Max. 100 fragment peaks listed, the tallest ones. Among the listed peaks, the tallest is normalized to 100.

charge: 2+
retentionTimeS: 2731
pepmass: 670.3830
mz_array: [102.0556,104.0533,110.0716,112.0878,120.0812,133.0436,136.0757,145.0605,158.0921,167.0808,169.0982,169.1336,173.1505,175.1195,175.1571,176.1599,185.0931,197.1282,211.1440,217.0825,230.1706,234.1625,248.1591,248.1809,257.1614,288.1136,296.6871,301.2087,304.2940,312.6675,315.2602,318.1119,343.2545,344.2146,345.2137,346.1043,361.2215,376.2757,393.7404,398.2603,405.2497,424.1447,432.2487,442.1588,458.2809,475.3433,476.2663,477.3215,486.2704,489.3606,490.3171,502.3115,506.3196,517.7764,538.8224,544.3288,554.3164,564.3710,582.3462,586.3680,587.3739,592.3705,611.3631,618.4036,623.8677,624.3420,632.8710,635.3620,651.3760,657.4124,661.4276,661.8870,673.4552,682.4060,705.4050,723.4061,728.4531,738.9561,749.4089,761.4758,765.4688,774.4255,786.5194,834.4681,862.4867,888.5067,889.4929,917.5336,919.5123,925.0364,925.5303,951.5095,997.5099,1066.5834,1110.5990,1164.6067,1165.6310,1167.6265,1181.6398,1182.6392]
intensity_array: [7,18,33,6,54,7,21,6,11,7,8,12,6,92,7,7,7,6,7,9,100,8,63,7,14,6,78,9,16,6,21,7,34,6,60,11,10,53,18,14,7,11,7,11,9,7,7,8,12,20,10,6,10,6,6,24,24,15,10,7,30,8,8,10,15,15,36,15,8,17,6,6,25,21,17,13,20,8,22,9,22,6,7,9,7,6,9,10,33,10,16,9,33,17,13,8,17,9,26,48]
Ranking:
#1 (tmt)-LYENLGFVR, probability 99%
Modifications: a TMT 6/10/11-plex tag on the N-terminus
Calculated monoisotopic mass: 1338.7499 Da
Precursor mass error: +1.2 ppm
Backbone bonds with an ion: 8 of 8
Protein: N-alpha-acetyltransferase 30 (Naa30, D3ZWS6)
Protein's organism: Rattus norvegicus
Order not shown by the fragments: none
Explained peaks:
immonium E	102.0556
immonium R-NH3	112.0878
immonium F	120.0812
immonium Y	136.0757
y1-NH3	158.0921
y1	175.1195
intact tag	230.1706
y2-NH3	257.1614
a1	315.2602
b1	343.2545
b2	506.3196
b3	635.3620
y6	705.4050
b4	749.4089
b5	862.4867
b6	919.5123
y8	997.5099
b7	1066.5834

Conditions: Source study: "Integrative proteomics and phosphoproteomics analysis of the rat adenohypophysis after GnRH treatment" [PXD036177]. The sample analysed here came from Rattus norvegicus. Sample conditions: material: adenohypophysis; multiplexed conditions: negative control and GnRH (gonadorelin) treated. The proteins underwent trypsin digestion. Fragment spectra were generated by HCD and measured on Q Exactive HF.